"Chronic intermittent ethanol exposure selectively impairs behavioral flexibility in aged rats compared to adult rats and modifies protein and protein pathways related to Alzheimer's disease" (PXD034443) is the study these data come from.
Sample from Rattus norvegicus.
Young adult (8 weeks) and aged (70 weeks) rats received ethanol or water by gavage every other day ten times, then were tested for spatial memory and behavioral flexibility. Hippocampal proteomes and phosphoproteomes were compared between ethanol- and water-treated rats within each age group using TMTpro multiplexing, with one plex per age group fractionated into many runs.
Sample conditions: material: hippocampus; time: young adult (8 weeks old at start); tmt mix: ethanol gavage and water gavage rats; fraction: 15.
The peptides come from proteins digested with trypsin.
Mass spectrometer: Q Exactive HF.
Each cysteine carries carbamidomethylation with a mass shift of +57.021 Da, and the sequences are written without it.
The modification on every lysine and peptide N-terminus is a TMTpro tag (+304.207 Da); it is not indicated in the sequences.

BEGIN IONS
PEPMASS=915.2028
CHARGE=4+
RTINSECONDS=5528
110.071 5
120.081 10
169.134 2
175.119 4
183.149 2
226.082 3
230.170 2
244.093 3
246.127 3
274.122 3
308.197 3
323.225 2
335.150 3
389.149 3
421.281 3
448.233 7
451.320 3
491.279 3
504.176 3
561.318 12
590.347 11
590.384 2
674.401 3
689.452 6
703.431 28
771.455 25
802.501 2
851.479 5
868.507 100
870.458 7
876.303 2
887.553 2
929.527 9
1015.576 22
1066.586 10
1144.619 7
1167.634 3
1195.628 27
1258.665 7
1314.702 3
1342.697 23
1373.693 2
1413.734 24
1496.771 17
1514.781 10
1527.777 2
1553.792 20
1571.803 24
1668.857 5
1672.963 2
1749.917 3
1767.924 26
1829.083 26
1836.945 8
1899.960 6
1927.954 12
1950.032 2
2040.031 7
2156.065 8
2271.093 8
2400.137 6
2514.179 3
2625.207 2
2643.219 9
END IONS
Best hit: GEVIPEHEFATGPVCLDDENEFPPIILCR (99%)
PTMs: only the fixed ones | Chemical formula: C156[13C]7H250N38[15N]2O51S2 | Precursor mass error: +0.1 ppm | Cleavages seen: 25 of 28 | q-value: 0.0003 | Order not shown by the fragments: G1-E2, P5-E6, L16-D17
What each peak is: 110.07 (Imm-H); 120.08 (Imm-F); 175.12 (y1); 226.08 (EN-H2O internal); 244.09 (EN internal); 246.13 (CL-CO internal); 274.12 (CL internal); 308.20 (PPI internal); 335.15 (y2); 389.15 (CLD internal); 421.28 (PPII internal); 448.23 (y3); 491.28 (b2); 504.18 (CLDD internal); 561.32 (y4); 590.35 (b3); 674.40 (y5); 703.43 (b4); 771.46 (y6); 851.48 (y7-NH3); 868.51 (y7); 929.53 (b6); 1015.58 (y8); 1066.59 (b7); 1144.62 (y9); 1167.63 (a8); 1195.63 (b8); 1258.67 (y10); 1314.70 (a9); 1342.70 (b9); 1413.73 (b10); 1496.77 (b11-H2O); 1514.78 (b11); 1553.79 (b12-H2O); 1571.80 (b12); 1668.86 (b13); 1749.92 (b14-H2O); 1767.92 (b14); 1899.96 (a15); 1927.95 (b15); 2156.07 (b17); 2271.09 (b18); 2400.14 (b19); 2514.18 (b20); 2625.21 (b21-H2O); 2643.22 (b21)